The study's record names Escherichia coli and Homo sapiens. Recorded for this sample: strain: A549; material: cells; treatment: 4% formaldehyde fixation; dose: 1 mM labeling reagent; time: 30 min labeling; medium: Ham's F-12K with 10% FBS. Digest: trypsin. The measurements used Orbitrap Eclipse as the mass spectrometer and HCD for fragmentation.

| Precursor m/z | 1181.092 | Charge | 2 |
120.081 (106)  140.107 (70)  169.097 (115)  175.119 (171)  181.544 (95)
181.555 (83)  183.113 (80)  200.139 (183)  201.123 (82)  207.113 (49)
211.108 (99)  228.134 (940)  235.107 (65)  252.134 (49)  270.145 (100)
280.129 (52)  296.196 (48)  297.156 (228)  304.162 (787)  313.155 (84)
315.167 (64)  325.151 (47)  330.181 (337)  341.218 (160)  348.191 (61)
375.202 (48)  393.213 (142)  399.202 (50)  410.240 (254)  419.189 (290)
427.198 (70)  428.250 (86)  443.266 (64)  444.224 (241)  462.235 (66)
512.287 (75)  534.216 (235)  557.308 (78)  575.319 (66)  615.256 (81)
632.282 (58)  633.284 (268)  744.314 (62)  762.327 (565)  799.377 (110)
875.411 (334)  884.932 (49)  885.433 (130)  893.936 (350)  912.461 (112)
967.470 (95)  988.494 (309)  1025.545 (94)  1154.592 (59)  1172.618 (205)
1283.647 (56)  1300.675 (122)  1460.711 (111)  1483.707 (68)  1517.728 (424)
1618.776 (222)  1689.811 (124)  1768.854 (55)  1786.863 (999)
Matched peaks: 1786.863 y(15) | 228.134 b(2) | 304.162 y(2) | 762.327 y(6) | 1517.728 y(12) | 893.936 y(15)²⁺ | 330.181 int. ISF-H2O | 875.411 y(7) | 988.494 y(8) | 419.189 y(3) | 633.284 y(5) | 410.240 b(4)-H2O | 534.216 y(4) | 297.156 int. NIS-H2O | 1618.776 y(13) | 1172.618 y(9) | 200.139 a(2) | 175.119 y(1) | 341.218 b(3) | 1689.811 y(14) | 1300.675 y(10) | 169.097 int. PA | 1460.711 y(11) | 120.081 F immonium | 270.145 int. PAT | 211.108 b(2)-NH3 | 967.470 y(16)²⁺ | 428.250 b(4) | 201.123 int. IS | 615.256 int. PATGC[+57.0215]Q | 183.113 int. IS-H2O | 557.308 b(5)-H2O | 462.235 int. NISF | 575.319 b(5) | 235.107 int. SF | 315.167 int. NIS | 744.314 y(6)-H2O | 348.191 int. ISF | 1283.647 y(10)-NH3 | 1768.854 y(15)-H2O | 207.113 int. SF-CO | 252.134 int. PAT-H2O | 884.932 y(15)-H2O²⁺
Peptide: LNISFPATGC[+57.0215]QK[+56.0262]LIEVDDER
Confidence: probable, 90%
Alternative assignments: none
Monoisotopic mass: 2360.1682 Da | Backbone bonds with an ion: 18 of 19 | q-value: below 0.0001 | Protein match: Small ribosomal subunit protein eS6 (RPS6, P62753) | Protein positions: 3-22 | Taxon: Homo sapiens | Precursor neutral mass: 2360.169 Da